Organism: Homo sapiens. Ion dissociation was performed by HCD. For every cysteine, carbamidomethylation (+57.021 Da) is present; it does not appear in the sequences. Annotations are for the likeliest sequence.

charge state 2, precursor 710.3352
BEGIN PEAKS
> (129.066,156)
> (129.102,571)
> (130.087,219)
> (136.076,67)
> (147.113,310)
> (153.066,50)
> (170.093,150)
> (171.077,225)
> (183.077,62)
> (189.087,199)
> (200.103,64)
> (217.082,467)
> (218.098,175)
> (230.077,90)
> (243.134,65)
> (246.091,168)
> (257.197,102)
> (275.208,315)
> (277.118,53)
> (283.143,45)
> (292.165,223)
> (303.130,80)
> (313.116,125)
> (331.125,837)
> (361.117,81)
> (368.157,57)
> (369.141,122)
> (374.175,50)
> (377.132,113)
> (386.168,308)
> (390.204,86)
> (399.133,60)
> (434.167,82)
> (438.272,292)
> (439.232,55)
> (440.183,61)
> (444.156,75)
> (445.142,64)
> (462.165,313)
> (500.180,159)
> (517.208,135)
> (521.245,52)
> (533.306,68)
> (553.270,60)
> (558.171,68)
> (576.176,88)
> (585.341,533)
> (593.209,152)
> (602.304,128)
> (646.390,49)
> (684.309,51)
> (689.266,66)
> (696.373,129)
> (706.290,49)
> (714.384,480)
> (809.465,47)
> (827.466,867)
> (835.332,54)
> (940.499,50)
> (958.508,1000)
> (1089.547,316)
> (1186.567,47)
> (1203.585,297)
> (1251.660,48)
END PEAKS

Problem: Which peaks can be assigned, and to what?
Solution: {"y1": 147.113, "y2": 275.208, "y3": 438.272, "y4": 585.341, "y5": 714.384, "y6": 827.466, "y7": 958.508, "y8": 1089.547, "y9": 1203.585, "y9++": 602.304, "b2": 217.082, "b3": 331.125, "b4": 462.165, "b5": 593.209, "b6": 706.290, "b7": 835.332, "y1-H2O": 129.102, "y1-NH3": 130.087, "y2-H2O": 257.197, "y5-H2O": 696.373, "y7-H2O": 940.499, "y9-NH3": 1186.567, "b3-H2O": 313.116, "b4-H2O": 444.156, "b4-NH3": 445.142, "b5-NH3": 576.176, "b6-NH3": 689.266, "a2": 189.087, "a3": 303.130, "a4": 434.167, "int(NM-CO)": 218.098, "int(DN)": 230.077, "int(LE)": 243.134, "int(NM)": 246.091, "int(EF)": 277.118, "int(YK)": 292.165, "int(DNM)": 361.117, "int(MLE)": 374.175, "int(NMM)": 377.132, "int(LEF)": 390.204, "int(FYK)": 439.232, "int(EFY)": 440.183, "int(MLEF)": 521.245, "int(LEFY)": 553.270, "immonium Y": 136.076}

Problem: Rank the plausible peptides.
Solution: TDNMMLEFYKK, probability 99%

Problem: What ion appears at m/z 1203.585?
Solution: You are looking at y9 at m/z 1203.585, which corresponds to the last 9 residues (NMMLEFYKK), charge 1+.